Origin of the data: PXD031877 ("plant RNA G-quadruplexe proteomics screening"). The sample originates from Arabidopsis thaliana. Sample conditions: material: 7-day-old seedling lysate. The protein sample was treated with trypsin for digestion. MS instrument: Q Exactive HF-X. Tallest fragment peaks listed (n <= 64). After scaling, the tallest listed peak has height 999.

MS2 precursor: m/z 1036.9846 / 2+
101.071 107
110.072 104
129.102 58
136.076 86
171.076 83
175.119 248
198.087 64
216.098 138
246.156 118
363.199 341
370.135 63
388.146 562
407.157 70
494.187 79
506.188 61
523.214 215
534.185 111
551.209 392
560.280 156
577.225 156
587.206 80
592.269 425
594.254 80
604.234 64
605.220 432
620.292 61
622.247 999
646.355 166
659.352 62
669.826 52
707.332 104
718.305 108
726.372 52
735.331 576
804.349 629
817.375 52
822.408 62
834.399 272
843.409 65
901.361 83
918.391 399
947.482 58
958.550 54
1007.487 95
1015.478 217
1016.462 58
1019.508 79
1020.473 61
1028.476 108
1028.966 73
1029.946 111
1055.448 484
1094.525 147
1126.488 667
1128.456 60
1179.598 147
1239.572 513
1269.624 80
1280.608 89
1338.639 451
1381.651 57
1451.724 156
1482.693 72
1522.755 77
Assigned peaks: 101.071: a1 | 110.072: immonium H | 136.076: immonium Y | 175.119: y1 | 198.087: b2-H2O | 216.098: b2 | 363.199: y3 | 370.135: b4-H2O | 388.146: b4 | 407.157: GDYA internal | 523.214: a5 | 551.209: b5 | 592.269: y5 | 594.254: a6 | 604.234: b6-H2O | 620.292: y11^2+ | 622.247: b6 | 669.826: y12^2+ | 707.332: a7 | 726.372: y13^2+ | 735.331: b7 | 804.349: y7 | 834.399: b8 | 843.409: y15^2+ | 901.361: y8-NH3 | 918.391: y8 | 947.482: b9 | 1028.476: precursor-NH3^2+ | 1055.448: y9 | 1126.488: y10 | 1239.572: y11 | 1269.624: b12 | 1338.639: y12 | 1451.724: y13 | 1522.755: y14
Ranked matches:
  [+57.0215]-ASGDYAIVIAHNPDNDTSR | 30%
  ASGD[+57.0215]YAIVIAHNPDNDTSR | 25%
Precursor neutral mass: 2071.955 Da